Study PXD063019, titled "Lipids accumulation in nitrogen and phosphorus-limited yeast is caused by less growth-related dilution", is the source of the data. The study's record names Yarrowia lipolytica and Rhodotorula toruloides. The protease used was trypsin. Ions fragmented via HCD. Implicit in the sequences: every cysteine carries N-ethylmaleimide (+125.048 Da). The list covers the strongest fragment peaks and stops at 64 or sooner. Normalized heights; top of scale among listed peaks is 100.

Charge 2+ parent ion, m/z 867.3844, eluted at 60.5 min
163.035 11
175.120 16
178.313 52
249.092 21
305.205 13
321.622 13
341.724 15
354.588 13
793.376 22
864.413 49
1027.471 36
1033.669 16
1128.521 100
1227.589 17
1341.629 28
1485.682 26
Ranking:
1. M(+15.99)TGSNVTYAFCGSVR (0.99)
Chemical formula: C73H112N20O25S2
Intensity explained: 70%
Measured neutral mass: 1732.754 Da
Fragment assignments: y1 175.120 | b2 249.092 | y6 793.376 | y7 864.413 | y8 1027.471 | y9 1128.521 | y10 1227.589 | y11 1341.629 | y13 1485.682